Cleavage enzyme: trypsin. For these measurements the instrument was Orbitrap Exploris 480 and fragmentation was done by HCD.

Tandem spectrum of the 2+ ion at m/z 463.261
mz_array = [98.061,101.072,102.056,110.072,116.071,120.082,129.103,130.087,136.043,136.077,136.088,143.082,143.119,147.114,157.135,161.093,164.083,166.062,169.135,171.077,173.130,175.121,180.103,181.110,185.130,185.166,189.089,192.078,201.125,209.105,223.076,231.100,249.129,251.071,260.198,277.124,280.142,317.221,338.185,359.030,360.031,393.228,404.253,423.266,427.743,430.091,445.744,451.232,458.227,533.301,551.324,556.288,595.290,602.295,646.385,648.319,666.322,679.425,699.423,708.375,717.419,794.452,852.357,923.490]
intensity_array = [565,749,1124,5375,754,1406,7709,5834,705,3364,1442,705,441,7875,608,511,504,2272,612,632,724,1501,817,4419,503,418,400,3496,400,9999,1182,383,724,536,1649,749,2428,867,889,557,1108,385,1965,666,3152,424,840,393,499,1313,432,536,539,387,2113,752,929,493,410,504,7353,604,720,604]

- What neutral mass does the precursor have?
  Neutral mass = 2 × (m/z − 1.00728) = 924.507 Da.

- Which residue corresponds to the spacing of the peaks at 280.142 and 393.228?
  The gap equals 113.086 and corresponds to leucine or isoleucine (L/I), which has a residue mass of 113.084.

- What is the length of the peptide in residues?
  Residue count: 9.

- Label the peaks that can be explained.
  209.105 -> b2, 147.114 -> y1, 129.103 -> y1-H2O, 717.419 -> y7, 130.087 -> y1-NH3, 110.072 -> immonium H, 181.110 -> a2, 427.743 -> y8++, 280.142 -> b3, 646.385 -> y6, 404.253 -> y4, 260.198 -> y2, 533.301 -> y5, 102.056 -> immonium E, 666.322 -> b7, 317.221 -> y3, 648.319 -> b7-H2O, 157.135 -> internal AL-CO, 185.130 -> internal AL, 451.232 -> internal HALE, 393.228 -> b4

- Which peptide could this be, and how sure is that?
  1) AHALESGLK [99%]

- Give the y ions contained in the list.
  y1, y2, y3, y4, y5, y6, y7 and y8.

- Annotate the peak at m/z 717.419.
  m/z 717.419, ion y7, the last 7 residues (ALESGLK), charge 1+.